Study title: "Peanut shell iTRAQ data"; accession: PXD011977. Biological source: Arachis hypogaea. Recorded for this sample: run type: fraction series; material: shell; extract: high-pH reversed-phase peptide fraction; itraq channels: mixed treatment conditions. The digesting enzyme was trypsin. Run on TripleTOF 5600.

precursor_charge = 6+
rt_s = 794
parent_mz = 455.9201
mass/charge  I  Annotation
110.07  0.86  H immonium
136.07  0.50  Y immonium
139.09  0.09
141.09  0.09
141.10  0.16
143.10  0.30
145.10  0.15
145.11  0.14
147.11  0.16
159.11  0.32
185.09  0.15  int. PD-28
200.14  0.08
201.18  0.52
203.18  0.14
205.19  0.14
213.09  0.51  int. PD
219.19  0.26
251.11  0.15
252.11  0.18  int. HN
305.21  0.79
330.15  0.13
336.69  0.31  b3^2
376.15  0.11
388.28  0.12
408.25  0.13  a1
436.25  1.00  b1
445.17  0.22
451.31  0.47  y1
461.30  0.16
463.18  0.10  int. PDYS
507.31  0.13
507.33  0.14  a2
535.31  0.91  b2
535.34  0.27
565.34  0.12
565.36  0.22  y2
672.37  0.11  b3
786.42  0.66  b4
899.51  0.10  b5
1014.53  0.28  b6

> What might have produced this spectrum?
1. [iTRAQ8plex]-MVHNIDASK[iTRAQ8plex]PDYSVNK[iTRAQ8plex]: 99%